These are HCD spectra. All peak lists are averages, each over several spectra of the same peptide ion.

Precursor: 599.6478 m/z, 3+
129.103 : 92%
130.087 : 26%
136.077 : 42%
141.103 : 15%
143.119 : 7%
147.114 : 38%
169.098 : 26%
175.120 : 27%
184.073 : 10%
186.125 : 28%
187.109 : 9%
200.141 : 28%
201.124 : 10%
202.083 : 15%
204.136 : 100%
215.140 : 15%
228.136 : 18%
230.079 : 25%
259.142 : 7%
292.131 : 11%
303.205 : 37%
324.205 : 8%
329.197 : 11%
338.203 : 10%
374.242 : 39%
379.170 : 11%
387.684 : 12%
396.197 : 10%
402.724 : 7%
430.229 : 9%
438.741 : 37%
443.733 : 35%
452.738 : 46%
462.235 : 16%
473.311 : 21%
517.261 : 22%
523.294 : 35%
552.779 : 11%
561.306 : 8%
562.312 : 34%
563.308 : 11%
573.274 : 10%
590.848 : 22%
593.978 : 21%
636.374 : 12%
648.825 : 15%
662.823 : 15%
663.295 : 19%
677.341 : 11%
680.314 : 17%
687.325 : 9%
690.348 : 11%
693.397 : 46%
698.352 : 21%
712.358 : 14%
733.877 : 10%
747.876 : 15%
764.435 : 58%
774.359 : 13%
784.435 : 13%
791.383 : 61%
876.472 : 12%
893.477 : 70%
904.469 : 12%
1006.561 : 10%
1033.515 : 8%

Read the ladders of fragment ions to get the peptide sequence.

With a charge of 3+, the precursor at m/z 599.6478 amounts to 1795.922 Da as a neutral molecule.

y series, reading in from the C-terminus, initial value water plus a proton (19.018):
y1 147.114: +128.096 = K
y2 204.136: +57.022 = G
y3 303.205: +99.069 = V
y4 374.242: +71.037 = A
y5 473.311: +99.069 = V
y6 636.374: +163.063 = Y
y7 693.397: +57.023 = G
y8 764.435: +71.038 = A
y9 893.477: +129.042 = E
y10 1006.561: +113.084 = L/I
Difference between MH+ and the last y ion: 790.37 = a gap of unknown composition

The b-ion series, read from the N-terminus, with a start of 1.007 (one proton):
b2 230.079: +229.072 = a gap, perhaps D + N
b ion 663.295: +433.216 = a gap of unknown composition
b ion 791.383: +128.088 = K
b ion 904.469: +113.086 = L/I
b ion 1033.515: +129.046 = E

Result: (229.072 Da)(433.216 Da)KLEAGYVAVGK, incomplete where a mass is shown. Each L may be isoleucine.

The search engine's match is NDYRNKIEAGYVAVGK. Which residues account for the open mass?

229.072: ND, 229.070 by calculation
433.216: YRN, 433.207 by calculation
Total: 1795.922 Da calculated, 1795.922 Da from the precursor.

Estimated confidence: 99%
Explained peaks: 204.14 is y2+, 129.10 is y1-H2O+, 893.48 is y9+, 791.38 is b6+, 764.44 is y8+, 452.74 is b7++, 693.40 is y7+, 136.08 is immonium Y, 374.24 is y4+, 147.11 is y1+, 303.21 is y3+, 443.73 is b7-H2O++, 523.29 is y14+++, 562.31 is int. YRNK, 186.13 is y2-H2O+, 130.09 is y1-NH3+, 230.08 is b2+, 517.26 is b8++, 593.98 is parent-NH3+++, 473.31 is y5+, 663.30 is b5+, 228.14 is int. AVG, 662.82 is b11++, 747.88 is b13++, 202.08 is a2+, 712.36 is b12++, 784.44 is y14++, 774.36 is b6-NH3+, 636.37 is y6+, 904.47 is b7+, 876.47 is a7+, 387.68 is b6-NH3++, 563.31 is int. YRNK M+1, 552.78 is b9++, 292.13 is int. AGY, 396.20 is b6++, 1006.56 is y10+, 187.11 is y2-NH3+, 1033.52 is b8+